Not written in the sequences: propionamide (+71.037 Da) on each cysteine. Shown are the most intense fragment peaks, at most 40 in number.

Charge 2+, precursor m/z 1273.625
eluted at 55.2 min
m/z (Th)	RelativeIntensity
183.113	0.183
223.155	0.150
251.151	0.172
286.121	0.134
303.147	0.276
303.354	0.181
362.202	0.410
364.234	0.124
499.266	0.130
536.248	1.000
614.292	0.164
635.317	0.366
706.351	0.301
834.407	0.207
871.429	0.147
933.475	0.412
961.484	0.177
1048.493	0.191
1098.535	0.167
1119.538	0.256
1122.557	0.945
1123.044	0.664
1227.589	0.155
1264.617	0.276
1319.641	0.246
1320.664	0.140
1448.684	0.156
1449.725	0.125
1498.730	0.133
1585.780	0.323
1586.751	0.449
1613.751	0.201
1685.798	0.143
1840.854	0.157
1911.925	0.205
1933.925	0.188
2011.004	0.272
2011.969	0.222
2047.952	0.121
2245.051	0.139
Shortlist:
  CKPVN[Deamidated]TFVHESLADVQAVCSQK: 65%
Precursor neutral mass: 2545.235 Da
Identified fragments: 286.121 is b2-NH3, 303.147 is b2, 362.202 is y3, 499.266 is b4, 536.248 is y4, 614.292 is b5, 635.317 is y5, 706.351 is y6, 834.407 is y7, 933.475 is y8, 961.484 is b8, 1048.493 is y9, 1098.535 is b9, 1119.538 is y10, 1122.557 is y20++, 1227.589 is b10, 1264.617 is prec-H2O++, 1319.641 is y12, 1448.684 is y13, 1498.730 is b13, 1585.780 is y14, 1613.751 is b14, 1840.854 is b16, 1911.925 is b17, 2011.004 is b18, 2047.952 is y18

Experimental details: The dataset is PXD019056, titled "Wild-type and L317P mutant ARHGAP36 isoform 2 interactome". Sample species: Mus musculus. Sample details: strain: NIH-3T3; material: fibroblast cells; treatment: retroviral transduction of ARHGAP36-LAP; time: 24 hours after transduction; medium: DMEM with 10% calf serum; extract: LAP tandem affinity purification (anti-GFP and S-protein beads), on-bead digest. Protease used: trypsin.